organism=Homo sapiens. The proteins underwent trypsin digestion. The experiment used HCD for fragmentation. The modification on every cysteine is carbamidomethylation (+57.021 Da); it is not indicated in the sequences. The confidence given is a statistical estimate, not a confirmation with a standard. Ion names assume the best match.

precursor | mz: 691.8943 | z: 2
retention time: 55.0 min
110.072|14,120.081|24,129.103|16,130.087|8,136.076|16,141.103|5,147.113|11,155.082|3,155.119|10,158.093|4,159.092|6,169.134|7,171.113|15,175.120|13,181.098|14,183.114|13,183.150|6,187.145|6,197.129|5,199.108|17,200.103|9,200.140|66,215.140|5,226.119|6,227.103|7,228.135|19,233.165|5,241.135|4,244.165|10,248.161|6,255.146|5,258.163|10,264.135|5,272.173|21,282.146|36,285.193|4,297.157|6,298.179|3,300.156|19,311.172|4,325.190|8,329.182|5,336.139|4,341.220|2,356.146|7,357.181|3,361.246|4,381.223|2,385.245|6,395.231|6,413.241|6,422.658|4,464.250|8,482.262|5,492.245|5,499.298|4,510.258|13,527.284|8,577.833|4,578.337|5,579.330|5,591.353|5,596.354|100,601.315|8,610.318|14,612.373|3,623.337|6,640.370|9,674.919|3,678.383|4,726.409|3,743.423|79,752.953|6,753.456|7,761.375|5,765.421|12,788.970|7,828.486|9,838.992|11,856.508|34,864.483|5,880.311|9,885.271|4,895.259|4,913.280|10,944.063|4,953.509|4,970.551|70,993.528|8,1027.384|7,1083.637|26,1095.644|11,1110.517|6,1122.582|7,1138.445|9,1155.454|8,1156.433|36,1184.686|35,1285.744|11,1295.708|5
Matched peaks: y1 175.120, y2 272.173, y4 499.298, y5 596.354, y6 743.423, y7 856.508, y8 970.551, y9 1083.637, y10 1184.686, y11 1285.744, b2 199.108, b3 300.156, b4 413.241, b5 527.284, b6 640.370, y1-NH3 158.093, y2-NH3 255.146, y5-NH3 579.330, b2-H2O 181.098, b3-H2O 282.146, b4-H2O 395.231, b5-NH3 510.258, b6-NH3 623.337, a2 171.113, a4 385.245, a6 612.373, VP-CO internal 169.134, TL-CO internal 187.145, VP internal 197.129, LN-CO internal 200.140, TL internal 215.140, PQ internal 226.119, LN internal 228.135, TLN-H2O internal 311.172, PQV internal 325.190, TLN internal 329.182, LNL internal 341.220, immonium F 120.081
Ranked matches:
1) PTTLNLFPQVPR [0.99]
Molecular formula: C64H103N17O17
Calculated monoisotopic mass: 1381.7718 Da
Matched intensity: 61%
Bond coverage: 10 of 11
Protein's organism: Homo sapiens